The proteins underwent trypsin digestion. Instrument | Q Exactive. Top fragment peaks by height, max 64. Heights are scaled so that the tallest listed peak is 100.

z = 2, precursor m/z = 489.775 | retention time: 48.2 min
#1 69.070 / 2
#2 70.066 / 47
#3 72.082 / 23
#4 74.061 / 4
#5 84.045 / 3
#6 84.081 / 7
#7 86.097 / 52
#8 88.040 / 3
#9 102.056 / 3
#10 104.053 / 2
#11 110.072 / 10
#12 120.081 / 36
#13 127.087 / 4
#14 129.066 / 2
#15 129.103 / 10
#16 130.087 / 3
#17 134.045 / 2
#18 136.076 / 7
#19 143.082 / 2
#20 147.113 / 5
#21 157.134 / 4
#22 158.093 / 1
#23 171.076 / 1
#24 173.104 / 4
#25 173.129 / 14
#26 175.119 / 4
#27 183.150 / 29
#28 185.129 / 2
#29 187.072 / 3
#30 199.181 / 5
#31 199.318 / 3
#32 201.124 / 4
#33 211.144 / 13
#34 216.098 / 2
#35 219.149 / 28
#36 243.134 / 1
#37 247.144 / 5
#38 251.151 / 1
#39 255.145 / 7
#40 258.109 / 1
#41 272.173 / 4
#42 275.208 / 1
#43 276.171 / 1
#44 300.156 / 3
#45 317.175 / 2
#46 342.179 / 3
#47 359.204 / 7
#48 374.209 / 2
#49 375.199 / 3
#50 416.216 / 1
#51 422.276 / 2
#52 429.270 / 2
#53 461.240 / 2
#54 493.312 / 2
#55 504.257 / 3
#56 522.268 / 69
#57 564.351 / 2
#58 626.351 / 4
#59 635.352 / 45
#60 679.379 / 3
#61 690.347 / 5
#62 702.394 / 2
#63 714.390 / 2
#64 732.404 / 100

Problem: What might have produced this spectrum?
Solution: VFPLYSPR
Confidence: 0.99

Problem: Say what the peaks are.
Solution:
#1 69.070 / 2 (?)
#2 70.066 / 47 (imm. P)
#3 72.082 / 23 (imm. V)
#4 74.061 / 4 (?)
#5 84.045 / 3 (?)
#6 84.081 / 7 (?)
#7 86.097 / 52 (imm. L/I)
#8 88.040 / 3 (?)
#9 102.056 / 3 (?)
#10 104.053 / 2 (?)
#11 110.072 / 10 (?)
#12 120.081 / 36 (imm. F)
#13 127.087 / 4 (?)
#14 129.066 / 2 (?)
#15 129.103 / 10 (?)
#16 130.087 / 3 (?)
#17 134.045 / 2 (?)
#18 136.076 / 7 (imm. Y)
#19 143.082 / 2 (?)
#20 147.113 / 5 (?)
#21 157.134 / 4 (?)
#22 158.093 / 1 (y1-17)
#23 171.076 / 1 (?)
#24 173.104 / 4 (?)
#25 173.129 / 14 (?)
#26 175.119 / 4 (y1)
#27 183.150 / 29 (internal PL-28)
#28 185.129 / 2 (?)
#29 187.072 / 3 (?)
#30 199.181 / 5 (?)
#31 199.318 / 3 (?)
#32 201.124 / 4 (?)
#33 211.144 / 13 (internal PL)
#34 216.098 / 2 (?)
#35 219.149 / 28 (a2)
#36 243.134 / 1 (?)
#37 247.144 / 5 (b2)
#38 251.151 / 1 (?)
#39 255.145 / 7 (y2-17)
#40 258.109 / 1 (?)
#41 272.173 / 4 (y2)
#42 275.208 / 1 (?)
#43 276.171 / 1 (?)
#44 300.156 / 3 (?)
#45 317.175 / 2 (?)
#46 342.179 / 3 (y3-17)
#47 359.204 / 7 (y3)
#48 374.209 / 2 (internal PLY)
#49 375.199 / 3 (?)
#50 416.216 / 1 (?)
#51 422.276 / 2 (?)
#52 429.270 / 2 (?)
#53 461.240 / 2 (internal PLYS)
#54 493.312 / 2 (?)
#55 504.257 / 3 (y4-18)
#56 522.268 / 69 (y4)
#57 564.351 / 2 (?)
#58 626.351 / 4 (?)
#59 635.352 / 45 (y5)
#60 679.379 / 3 (?)
#61 690.347 / 5 (?)
#62 702.394 / 2 (?)
#63 714.390 / 2 (y6-18)
#64 732.404 / 100 (y6)